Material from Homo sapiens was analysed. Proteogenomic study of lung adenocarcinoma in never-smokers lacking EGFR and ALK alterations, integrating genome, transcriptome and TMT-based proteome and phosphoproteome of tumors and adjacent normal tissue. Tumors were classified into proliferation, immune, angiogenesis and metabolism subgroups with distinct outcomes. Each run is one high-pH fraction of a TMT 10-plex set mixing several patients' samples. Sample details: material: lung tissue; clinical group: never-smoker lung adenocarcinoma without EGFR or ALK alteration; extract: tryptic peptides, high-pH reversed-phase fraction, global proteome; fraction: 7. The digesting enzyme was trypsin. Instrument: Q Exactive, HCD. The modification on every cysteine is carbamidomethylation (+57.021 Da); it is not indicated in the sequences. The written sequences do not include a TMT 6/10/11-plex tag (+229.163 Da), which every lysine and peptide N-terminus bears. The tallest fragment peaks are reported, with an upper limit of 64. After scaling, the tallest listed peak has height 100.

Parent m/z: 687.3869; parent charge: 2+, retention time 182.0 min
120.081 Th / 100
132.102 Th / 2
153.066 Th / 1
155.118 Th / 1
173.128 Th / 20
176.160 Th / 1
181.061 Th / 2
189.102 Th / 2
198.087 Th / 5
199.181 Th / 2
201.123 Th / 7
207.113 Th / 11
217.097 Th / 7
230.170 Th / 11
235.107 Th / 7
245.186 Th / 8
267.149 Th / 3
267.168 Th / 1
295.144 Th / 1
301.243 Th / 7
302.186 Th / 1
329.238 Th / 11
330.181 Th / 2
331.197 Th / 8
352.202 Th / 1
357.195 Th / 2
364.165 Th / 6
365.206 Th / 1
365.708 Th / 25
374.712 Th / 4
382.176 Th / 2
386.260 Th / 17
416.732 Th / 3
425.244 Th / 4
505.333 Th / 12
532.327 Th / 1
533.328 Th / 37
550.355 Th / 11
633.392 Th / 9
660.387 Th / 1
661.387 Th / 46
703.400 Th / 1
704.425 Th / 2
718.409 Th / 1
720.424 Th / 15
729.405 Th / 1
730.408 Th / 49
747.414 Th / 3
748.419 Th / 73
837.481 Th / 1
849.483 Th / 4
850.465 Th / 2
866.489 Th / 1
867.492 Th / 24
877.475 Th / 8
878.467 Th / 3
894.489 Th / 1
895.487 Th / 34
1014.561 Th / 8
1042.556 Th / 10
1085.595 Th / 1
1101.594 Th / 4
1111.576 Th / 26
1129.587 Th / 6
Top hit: VGFQSFFSLI, secure, 99%
Mods: only the fixed ones
Calculated mass: 1372.7594 Da
Precursor error: -0.1 ppm
Taxon: Homo sapiens
Specificity: one end was not made by the enzyme
Order not fixed by the main ion series: none
Identified fragments:
mz,ion
120.081,imm(F)
132.102,y1
173.128,SL-CO internal
201.123,SL internal
207.113,SF-CO internal
217.097,SF-H2O internal
230.170,cleaved tag
235.107,SF internal
245.186,y2
267.149,FF-CO internal
295.144,FF internal
301.243,a1
329.238,b1
364.165,SFF-H2O internal
382.176,SFF internal
386.260,b2
505.333,a3
533.328,b3
633.392,a4
661.387,b4
720.424,a5
730.408,b5-H2O
748.419,b5
867.492,a6
877.475,b6-H2O
878.467,b6-NH3
895.487,b6
1014.561,a7
1042.556,b7
1101.594,a8
1111.576,b8-H2O
1129.587,b8